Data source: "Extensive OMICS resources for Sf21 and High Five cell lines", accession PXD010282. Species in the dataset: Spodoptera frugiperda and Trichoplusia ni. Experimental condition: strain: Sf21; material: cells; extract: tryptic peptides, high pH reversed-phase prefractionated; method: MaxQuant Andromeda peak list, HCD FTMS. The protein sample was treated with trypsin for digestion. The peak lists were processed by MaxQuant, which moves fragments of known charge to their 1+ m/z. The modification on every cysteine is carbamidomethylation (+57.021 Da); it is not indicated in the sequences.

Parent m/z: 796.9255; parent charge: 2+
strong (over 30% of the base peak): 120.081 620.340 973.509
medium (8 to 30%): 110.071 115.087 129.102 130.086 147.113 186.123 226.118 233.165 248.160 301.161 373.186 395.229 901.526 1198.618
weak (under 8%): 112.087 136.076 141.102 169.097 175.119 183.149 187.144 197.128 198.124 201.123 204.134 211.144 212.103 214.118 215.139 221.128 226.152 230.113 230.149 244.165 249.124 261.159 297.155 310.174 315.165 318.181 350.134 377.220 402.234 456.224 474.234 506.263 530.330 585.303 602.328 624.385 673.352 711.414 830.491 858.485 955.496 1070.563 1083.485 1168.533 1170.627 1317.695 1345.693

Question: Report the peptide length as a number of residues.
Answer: 14 residues in total.

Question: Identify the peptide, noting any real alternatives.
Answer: GSRPLLSFDPQFTK [99%]

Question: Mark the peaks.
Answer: b9+ (973.51) | y5+ (620.34) | imm. F (120.08) | y1-H2O+ (129.10) | PQ internal (226.12) | y1+ (147.11) | y3+ (395.23) | y2+ (248.16) | b3+ (301.16) | y1-NH3+ (130.09) | b11+ (1198.62) | PQF internal (373.19) | a12+ (1317.70) | a11+ (1170.63) | b8+ (858.49) | b6+ (624.39) | b9-H2O+ (955.50) | b12++ (673.35) | y5-H2O+ (602.33) | y2-H2O+ (230.15) | b10+ (1070.56) | PL internal (211.14) | a8+ (830.49) | PL-CO internal (183.15) | PQFT internal (474.23) | b12+ (1345.69) | b7+ (711.41) | PQ-CO internal (198.12) | LS internal (201.12) | FT internal (249.12) | FT-CO internal (221.13) | imm. R-NH3 (112.09) | y4-NH3+ (506.26) | y3-H2O+ (377.22) | SFD internal (350.13)

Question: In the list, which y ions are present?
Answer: y1, y2, y3 and y5.

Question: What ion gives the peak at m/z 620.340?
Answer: m/z 620.340 is y5+: the last 5 residues (PQFTK), charge 1+.